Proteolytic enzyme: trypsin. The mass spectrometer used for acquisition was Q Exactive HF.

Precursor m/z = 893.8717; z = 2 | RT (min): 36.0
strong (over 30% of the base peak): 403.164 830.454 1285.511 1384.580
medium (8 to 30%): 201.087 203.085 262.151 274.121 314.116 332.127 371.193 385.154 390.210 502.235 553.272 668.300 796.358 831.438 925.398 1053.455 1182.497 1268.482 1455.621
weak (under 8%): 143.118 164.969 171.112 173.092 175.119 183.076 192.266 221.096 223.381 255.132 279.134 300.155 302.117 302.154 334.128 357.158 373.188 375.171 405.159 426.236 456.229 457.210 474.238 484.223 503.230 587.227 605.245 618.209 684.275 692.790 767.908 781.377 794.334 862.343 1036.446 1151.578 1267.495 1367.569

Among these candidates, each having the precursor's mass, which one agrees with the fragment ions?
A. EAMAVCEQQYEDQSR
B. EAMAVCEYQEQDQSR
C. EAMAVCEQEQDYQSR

EAMAVCEQEQDYQSR, labeled C.

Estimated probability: 0.99
Matched peaks:
* 175.119 = y1
* 262.151 = y2
* 390.210 = y3
* 553.272 = y4
* 668.300 = y5
* 796.358 = y6
* 925.398 = y7
* 1053.455 = y8
* 1182.497 = y9
* 1285.511 = y10
* 1384.580 = y11
* 692.790 = y11++
* 1455.621 = y12
* 201.087 = b2
* 332.127 = b3
* 403.164 = b4
* 502.235 = b5
* 605.245 = b6
* 862.343 = b8
* 1267.495 = y10-H2O
* 1268.482 = y10-NH3
* 684.275 = y11-NH3++
* 183.076 = b2-H2O
* 314.116 = b3-H2O
* 385.154 = b4-H2O
* 484.223 = b5-H2O
* 587.227 = b6-H2O
* 173.092 = a2
* 375.171 = a4
* 474.238 = a5
* 143.118 = int(AV-CO)
* 171.112 = int(AV)
* 203.085 = int(AM)
* 274.121 = int(AMA)
* 302.154 = int(MAV)
* 373.188 = int(AMAV)
* 405.159 = int(MAVC)